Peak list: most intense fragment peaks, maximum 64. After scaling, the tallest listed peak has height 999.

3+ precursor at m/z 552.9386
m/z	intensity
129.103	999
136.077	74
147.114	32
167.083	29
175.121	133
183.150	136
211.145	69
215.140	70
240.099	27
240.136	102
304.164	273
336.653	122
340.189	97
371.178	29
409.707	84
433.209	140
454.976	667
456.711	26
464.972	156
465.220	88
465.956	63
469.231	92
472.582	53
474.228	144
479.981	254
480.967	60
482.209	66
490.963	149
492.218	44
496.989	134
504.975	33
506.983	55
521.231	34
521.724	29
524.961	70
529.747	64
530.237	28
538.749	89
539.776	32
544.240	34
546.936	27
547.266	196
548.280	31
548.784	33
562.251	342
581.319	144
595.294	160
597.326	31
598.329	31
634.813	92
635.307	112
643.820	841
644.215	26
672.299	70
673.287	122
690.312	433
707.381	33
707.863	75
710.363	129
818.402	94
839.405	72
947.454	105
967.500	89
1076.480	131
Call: [Gln->pyro-Glu]-QMKPLEEKQEEER - confident
Mass error: +6.9 ppm; Cleavages seen: 11 of 12; Protein's organism: Homo sapiens; Precursor neutral mass: 1655.794 Da; Order not shown by the fragments: Q1-M2
Fragment annotation:
ion	m/z
y_1	175.121
internal-PL-CO	183.150
internal-PL	211.145
y_2	304.164
y_5-H2O++	336.653
internal-PLE	340.189
b_3	371.178
y_6++	409.707
y_3	433.209
y_7-H2O++	465.220
internal-PLEE	469.231
y_7++	474.228
y_8-H2O++	529.747
y_8-NH3++	530.237
y_8++	538.749
b_9-NH3++	539.776
y_4-H2O	544.240
parent-H2O+++	546.936
parent-NH3+++	547.266
b_9++	548.280
b_9++ iso1	548.784
y_4	562.251
b_5	581.319
y_9++	595.294
internal-PLEEK	597.326
y_10-H2O++	634.813
y_10-NH3++	635.307
y_10++	643.820
y_5-H2O	672.299
y_5-NH3	673.287
y_5	690.312
y_11++	707.863
b_6	710.363
y_6	818.402
b_7	839.405
y_7	947.454
b_8	967.500
y_8	1076.480

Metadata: The sample analysed here came from Homo sapiens. Acquired with HCD fragmentation.